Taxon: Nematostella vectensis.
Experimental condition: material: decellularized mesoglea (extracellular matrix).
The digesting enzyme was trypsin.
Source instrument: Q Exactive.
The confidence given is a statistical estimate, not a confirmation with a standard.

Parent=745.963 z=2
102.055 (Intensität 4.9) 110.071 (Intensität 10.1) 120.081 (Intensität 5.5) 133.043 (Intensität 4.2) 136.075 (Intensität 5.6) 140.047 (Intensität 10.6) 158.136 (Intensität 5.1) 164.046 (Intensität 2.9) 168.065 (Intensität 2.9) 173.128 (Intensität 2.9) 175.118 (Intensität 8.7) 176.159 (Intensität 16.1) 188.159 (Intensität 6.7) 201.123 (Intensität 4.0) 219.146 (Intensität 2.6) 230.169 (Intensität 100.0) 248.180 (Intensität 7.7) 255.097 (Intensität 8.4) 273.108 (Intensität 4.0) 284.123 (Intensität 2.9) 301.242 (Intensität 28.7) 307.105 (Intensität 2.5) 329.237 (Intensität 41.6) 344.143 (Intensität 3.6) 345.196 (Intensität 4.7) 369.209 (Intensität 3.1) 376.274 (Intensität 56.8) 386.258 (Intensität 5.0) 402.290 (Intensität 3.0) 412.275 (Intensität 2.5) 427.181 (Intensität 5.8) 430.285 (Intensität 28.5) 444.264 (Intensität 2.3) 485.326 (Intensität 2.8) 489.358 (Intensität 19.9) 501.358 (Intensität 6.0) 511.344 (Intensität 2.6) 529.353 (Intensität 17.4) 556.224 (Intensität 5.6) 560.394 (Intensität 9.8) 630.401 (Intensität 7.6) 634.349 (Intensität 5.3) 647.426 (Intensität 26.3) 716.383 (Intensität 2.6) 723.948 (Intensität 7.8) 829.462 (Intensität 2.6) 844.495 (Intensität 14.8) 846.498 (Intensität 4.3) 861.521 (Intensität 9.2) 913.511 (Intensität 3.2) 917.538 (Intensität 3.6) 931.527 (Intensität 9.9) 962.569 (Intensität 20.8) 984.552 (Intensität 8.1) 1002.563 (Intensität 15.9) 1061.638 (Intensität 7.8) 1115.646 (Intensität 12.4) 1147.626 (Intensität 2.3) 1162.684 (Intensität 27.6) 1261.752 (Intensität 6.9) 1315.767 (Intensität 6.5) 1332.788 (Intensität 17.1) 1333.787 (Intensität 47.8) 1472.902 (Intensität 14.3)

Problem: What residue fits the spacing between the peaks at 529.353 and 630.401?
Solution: The step is 101.048; threonine (T) has residue mass 101.048 and matches it.

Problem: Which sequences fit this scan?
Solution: (tmt)-VTVTDVSAIK(tmt), 99%

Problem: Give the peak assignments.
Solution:
* 173.13 = int(TV-CO)
* 201.12 = int(TV)
* 230.17 = cleaved tag
* 301.24 = a1
* 329.24 = b1
* 376.27 = y1
* 402.29 = a2
* 412.28 = b2-H2O
* 430.29 = b2
* 489.36 = y2
* 501.36 = a3
* 511.34 = b3-H2O
* 529.35 = b3
* 560.39 = y3
* 630.40 = b4
* 647.43 = y4
* 844.50 = b6
* 861.52 = y6
* 913.51 = b7-H2O
* 931.53 = b7
* 962.57 = y7
* 984.55 = b8-H2O
* 1002.56 = b8
* 1061.64 = y8
* 1115.65 = b9
* 1162.68 = y9

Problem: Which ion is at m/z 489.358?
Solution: It is y2 at m/z 489.358: the last 2 residues (IK), charge 1+.